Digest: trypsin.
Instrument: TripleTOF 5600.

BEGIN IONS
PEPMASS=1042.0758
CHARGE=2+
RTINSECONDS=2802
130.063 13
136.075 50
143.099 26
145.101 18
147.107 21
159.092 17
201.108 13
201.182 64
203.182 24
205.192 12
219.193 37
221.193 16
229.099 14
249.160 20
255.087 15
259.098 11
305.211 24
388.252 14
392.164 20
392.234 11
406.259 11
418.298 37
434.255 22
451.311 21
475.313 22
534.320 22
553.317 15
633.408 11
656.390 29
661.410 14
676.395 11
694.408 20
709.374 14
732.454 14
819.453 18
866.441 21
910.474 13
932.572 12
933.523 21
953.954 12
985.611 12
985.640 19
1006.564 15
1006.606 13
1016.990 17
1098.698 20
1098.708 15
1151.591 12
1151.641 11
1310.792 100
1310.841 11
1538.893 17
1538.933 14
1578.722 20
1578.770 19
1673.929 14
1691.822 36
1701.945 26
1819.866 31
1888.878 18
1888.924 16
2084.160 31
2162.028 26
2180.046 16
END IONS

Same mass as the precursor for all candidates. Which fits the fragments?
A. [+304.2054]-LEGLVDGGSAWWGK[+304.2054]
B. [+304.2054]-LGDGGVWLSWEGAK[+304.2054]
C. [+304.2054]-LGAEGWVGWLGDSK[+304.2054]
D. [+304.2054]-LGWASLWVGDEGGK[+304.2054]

D. b and y ion matches: 3 for A, 3 for B, 3 for C and 8 for D.

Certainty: 99%
Marked peaks: 159.092 immonium W; 305.211 intact tag; 418.298 b1; 451.311 y1; 475.313 b2; 633.408 a3; 661.410 b3; 676.395 y4-H2O; 694.408 y4; 819.453 b5; 866.441 y6; 1151.591 y8